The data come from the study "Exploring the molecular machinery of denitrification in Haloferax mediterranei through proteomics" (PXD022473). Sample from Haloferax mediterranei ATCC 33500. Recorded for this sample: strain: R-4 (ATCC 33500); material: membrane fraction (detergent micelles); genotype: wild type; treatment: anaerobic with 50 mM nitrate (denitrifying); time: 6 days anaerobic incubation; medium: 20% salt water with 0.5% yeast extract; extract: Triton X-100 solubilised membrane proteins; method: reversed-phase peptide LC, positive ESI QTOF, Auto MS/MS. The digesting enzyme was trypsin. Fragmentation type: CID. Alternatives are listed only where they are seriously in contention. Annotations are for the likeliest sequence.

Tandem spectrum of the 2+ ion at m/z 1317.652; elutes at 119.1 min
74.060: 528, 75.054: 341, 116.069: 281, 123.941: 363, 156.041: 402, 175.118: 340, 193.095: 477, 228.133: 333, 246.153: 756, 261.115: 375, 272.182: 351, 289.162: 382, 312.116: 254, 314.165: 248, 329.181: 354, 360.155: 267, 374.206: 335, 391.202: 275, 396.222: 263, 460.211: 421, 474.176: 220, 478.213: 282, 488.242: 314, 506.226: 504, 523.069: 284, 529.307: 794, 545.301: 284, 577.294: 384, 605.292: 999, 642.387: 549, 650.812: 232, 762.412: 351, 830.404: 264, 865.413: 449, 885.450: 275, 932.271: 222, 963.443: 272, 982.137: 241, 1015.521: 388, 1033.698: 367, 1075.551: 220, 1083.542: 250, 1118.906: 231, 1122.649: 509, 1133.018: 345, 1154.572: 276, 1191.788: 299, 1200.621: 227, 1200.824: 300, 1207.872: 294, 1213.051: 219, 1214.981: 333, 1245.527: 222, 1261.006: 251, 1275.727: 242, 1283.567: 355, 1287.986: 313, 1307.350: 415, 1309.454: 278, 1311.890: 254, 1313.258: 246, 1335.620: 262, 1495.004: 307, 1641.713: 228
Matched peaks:
* 605.292 = b6
* 529.307 = y5
* 246.153 = y2
* 642.387 = y6
* 506.226 = b5
* 865.413 = b8
* 1015.521 = y17²⁺
* 577.294 = a6
* 175.118 = y1
* 374.206 = internal-YPL
* 228.133 = b3
* 391.202 = b4
* 885.450 = y15²⁺
* 1083.542 = y9
* 1075.551 = b10
Interpretation: VAGYDVPYPLYALEDYYLPSVAR (prob. 0.90)
Modified residues: none | Monoisotopic mass: 2633.3054 Da | Bonds covered: 11 of 22 | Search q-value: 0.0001 | From protein: 2-oxoisovalerate dehydrogenase (pdhB1, I3R8Q7) | Location: 294-316 | Taxon: Haloferax mediterranei | Neutral mass: 2633.289 Da | Order not shown by the fragments: V1-G3, P7-Y8, P9-L10, Y11-E14, D15-Y17, P19-V21